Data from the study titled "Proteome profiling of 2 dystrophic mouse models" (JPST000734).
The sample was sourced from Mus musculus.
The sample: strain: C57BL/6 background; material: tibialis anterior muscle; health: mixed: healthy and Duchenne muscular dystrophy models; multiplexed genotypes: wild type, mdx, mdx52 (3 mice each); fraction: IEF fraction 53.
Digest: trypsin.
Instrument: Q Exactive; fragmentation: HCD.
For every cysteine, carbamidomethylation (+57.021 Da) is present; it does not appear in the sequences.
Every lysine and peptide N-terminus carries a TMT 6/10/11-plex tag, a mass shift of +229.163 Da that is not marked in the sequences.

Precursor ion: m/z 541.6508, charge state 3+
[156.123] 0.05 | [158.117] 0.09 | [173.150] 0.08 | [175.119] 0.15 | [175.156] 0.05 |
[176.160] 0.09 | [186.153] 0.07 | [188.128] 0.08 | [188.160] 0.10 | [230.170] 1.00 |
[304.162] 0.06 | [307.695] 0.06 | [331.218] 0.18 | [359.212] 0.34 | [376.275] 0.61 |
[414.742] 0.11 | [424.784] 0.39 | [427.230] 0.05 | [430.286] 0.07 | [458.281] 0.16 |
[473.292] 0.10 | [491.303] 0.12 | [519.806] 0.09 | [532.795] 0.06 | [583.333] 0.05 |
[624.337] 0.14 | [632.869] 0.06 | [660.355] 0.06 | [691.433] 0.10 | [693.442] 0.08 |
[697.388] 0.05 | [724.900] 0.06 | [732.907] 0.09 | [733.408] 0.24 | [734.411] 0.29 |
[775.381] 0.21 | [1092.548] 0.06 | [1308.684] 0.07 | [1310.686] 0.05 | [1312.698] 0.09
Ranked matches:
- EVW[+15.9949]DKDK [90%]
Modifications: oxidation on W3; Chemical formula: C65[13C]12H122N13[15N]3O21; Bonds covered: 6 of 6; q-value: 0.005; Taxon: Mus musculus; Measured neutral mass: 1621.931 Da; Residues the ladder does not order: none
Labelled peaks: 230.17: tag ion | 331.22: a1 | 359.21: b1 | 376.28: y1 | 424.78: y3++ | 430.29: a2 | 458.28: b2 | 473.29: y2-H2O | 491.30: y2 | 583.33: y5++ | 624.34: b6++ | 632.87: y6++ | 660.36: b3 | 775.38: b4